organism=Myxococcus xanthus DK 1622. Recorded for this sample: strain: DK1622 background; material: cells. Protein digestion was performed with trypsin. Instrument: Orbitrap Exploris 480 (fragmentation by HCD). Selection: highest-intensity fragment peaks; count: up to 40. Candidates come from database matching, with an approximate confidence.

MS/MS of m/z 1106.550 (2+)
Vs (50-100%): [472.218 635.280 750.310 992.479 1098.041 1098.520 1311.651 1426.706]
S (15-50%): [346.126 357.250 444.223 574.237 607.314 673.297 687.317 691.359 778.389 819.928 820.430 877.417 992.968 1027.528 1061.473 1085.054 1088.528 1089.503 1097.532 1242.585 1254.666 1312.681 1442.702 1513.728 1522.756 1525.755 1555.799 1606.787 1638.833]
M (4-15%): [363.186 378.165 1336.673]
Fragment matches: 363.186 is y3+, 607.314 is y5+, 1027.528 is y8+, 1254.666 is y10+, 1311.651 is y11+, 1426.706 is y12+, 1525.755 is y13+, 1638.833 is y14+, 819.928 is y14++, 992.479 is y17++, 574.237 is b5+, 687.317 is b6+, 1097.532 is precursor-H2O++, 1098.041 is precursor-NH3++, 346.126 is int TED, 820.430 is y14++ 13C
First choice: DITEDLVDGNLTYRPFSEK
Estimated probability: 90%
Modifications: none
Bonds covered: 9 of 18
Protein match: Teichoic acid biosynthesis protein (MXAN_1404, Q1DCG2)
Position in protein: 231-249
Measured neutral mass: 2211.085 Da